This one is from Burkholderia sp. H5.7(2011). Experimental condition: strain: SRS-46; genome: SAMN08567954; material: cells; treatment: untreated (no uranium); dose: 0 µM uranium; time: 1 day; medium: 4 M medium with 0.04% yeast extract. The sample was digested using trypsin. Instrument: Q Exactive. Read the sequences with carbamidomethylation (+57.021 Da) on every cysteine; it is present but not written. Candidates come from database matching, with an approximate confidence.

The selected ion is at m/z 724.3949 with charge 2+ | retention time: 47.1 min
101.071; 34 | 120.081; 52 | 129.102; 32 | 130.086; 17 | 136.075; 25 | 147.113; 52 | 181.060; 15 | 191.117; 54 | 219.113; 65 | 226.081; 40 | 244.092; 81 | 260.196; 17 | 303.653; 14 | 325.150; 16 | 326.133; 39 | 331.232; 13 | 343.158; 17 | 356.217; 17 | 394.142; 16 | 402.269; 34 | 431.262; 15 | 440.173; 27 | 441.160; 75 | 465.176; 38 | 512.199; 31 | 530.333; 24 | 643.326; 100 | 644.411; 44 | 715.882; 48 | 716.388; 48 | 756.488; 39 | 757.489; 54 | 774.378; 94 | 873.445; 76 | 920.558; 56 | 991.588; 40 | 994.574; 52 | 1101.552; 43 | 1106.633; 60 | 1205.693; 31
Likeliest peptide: QDVDAYLLQAAIK
ID confidence: 99%
Mods: none | Mass error: +2.3 ppm | Share of listed intensity explained: 43% | Cleavages seen: 8 of 12 | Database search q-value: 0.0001 | Neutral mass: 1446.775 Da | Order not fixed by the main ion series: Q1-D2, D4-Y6
Annotated peaks: 244.092 (b2), 441.160 (b4-NH3), 147.113 (y1), 716.388 (precursor-NH3++ M+1), 715.882 (precursor-NH3++), 226.081 (b2-H2O), 756.488 (y7), 326.133 (b3-NH3), 402.269 (y4), 101.071 (a1), 129.102 (y1-H2O), 512.199 (b5-NH3), 440.173 (b4-H2O), 136.075 (imm Y), 530.333 (y5), 130.086 (y1-NH3), 343.158 (b3), 260.196 (y2), 325.150 (b3-H2O), 331.232 (y3)